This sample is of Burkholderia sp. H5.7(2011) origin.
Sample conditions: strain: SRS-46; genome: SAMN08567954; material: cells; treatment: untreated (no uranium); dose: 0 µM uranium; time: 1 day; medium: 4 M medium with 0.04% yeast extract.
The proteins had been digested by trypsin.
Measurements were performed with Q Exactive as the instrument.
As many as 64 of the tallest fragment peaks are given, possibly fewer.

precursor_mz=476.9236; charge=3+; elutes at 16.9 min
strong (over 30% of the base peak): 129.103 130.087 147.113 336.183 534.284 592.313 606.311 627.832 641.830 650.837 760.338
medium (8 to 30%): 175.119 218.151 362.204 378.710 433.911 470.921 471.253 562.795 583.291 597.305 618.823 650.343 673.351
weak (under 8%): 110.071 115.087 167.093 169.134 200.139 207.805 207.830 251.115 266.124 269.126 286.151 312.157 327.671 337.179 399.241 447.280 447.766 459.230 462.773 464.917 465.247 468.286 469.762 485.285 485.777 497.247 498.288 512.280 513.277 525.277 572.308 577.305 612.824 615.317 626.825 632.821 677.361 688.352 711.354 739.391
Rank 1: ERVQSRPVDGSAK
Est. probability: 99%
Other possibilities: none close
Explained intensity: 56%
Labelled peaks:
y1-H2O 129.10
b9^2 534.28
y1-NH3 130.09
b11^2 606.31
y1 147.11
b12^2 641.83
b11-H2O^2 597.31
b10^2 562.80
y4 362.20
precursor-NH3^3 471.25
precursor-H2O^3 470.92
y7 673.35
y12^3 433.91
b6^2 378.71
b5-NH3 583.29
y2 218.15
b6-NH3 739.39
b2-NH3 269.13
y11^2 572.31
b12-H2O^2 632.82
b4 513.28
b9-H2O^2 525.28
b2 286.15
a4 485.29
y2-H2O 200.14
internal PVD 312.16
y7^2 337.18